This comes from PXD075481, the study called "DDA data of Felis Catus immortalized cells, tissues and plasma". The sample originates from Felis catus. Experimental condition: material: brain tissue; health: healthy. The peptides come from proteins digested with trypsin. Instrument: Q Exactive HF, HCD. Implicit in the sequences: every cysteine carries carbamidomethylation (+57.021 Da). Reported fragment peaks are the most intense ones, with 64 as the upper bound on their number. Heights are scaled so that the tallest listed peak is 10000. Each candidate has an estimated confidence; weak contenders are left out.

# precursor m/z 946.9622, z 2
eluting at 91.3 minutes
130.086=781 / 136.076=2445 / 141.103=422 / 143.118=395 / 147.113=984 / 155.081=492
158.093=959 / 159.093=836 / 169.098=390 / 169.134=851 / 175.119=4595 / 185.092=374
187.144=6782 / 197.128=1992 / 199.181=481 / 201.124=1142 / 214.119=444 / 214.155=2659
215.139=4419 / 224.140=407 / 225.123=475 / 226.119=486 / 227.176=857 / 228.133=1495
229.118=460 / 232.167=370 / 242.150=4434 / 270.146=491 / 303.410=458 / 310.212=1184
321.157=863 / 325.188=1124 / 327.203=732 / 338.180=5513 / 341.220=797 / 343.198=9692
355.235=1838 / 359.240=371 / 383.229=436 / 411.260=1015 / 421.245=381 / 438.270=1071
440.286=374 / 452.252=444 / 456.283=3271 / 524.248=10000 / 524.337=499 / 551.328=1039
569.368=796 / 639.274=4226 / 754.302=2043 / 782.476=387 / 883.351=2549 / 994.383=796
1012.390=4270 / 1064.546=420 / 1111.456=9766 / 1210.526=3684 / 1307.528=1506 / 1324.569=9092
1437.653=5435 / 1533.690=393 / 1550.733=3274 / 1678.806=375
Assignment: TLQLLNVVEEDDGEYR (prob. 99%)
Modifications: none | Molecular formula: C81H129N21O31 | Explained intensity: 88%
Assignments: y1 (175.119); y2 (338.180); y4 (524.248); y5 (639.274); y6 (754.302); y7 (883.351); y8 (1012.390); y9 (1111.456); y10 (1210.526); y11 (1324.569); y12 (1437.653); y13 (1550.733); y14 (1678.806); b2 (215.139); b3 (343.198); b4 (456.283); b5 (569.368); b7 (782.476); y1-NH3 (158.093); y2-NH3 (321.157); y8-H2O (994.383); b2-H2O (197.128); b3-H2O (325.188); b4-H2O (438.270); a2 (187.144); internal LL-CO (199.181); internal VE-CO (201.124); internal NV (214.119); internal LQ-CO (214.155); internal LL (227.176); internal LN (228.133); internal VE (229.118); internal LQ (242.150); internal LNV (327.203); internal LLN (341.220); internal LQL (355.235); internal LLNV (440.286); immonium Y (136.076)